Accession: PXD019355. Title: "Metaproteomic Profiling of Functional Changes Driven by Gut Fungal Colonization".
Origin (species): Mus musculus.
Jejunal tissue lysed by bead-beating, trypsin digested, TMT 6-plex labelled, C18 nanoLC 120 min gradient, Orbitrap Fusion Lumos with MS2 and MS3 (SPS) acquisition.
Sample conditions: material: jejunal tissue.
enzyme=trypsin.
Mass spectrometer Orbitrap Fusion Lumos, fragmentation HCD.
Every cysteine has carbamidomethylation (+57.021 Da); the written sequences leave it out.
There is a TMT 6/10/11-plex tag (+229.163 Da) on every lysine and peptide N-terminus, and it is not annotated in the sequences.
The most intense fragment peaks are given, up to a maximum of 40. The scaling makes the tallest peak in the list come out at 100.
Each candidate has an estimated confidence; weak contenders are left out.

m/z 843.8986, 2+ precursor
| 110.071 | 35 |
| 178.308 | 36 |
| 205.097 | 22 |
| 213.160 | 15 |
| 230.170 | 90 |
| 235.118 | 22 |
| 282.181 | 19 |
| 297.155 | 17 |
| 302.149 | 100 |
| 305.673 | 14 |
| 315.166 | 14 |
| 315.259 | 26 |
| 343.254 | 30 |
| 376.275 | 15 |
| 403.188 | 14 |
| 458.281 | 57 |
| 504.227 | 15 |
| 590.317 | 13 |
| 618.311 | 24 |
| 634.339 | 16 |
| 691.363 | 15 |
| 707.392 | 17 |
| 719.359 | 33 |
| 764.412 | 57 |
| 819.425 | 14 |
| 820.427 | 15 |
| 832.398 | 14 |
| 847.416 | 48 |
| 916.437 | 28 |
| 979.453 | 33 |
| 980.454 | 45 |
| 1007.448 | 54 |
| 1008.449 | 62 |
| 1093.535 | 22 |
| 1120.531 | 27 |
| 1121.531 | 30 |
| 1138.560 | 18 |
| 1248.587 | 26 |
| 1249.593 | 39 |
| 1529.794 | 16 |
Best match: LDCTQCLQHPW 0.99
PTMs: only the fixed ones
Formula: C70[13C]4H112N19[15N]O21S2
Mass error: -1.8 ppm
Bond coverage: 10 of 10
Protein match: Myosin light chain kinase, smooth muscle (Mylk, Q6PDN3)
Organism: Mus musculus
Observed mass: 1685.783 Da
Residues the ladder does not order: none
Assigned peaks:
- imm H, 110.071
- y1, 205.097
- whole tag, 230.170
- internal HP, 235.118
- y2, 302.149
- a1, 315.259
- b1, 343.254
- b2, 458.281
- a3, 590.317
- b3, 618.311
- a4, 691.363
- b4, 719.359
- a5, 819.425
- a5 isotope, 820.427
- b5, 847.416
- a6, 979.453
- b6, 1007.448
- b6 isotope, 1008.449
- b7, 1120.531
- b7 isotope, 1121.531
- b8, 1248.587
- b8 isotope, 1249.593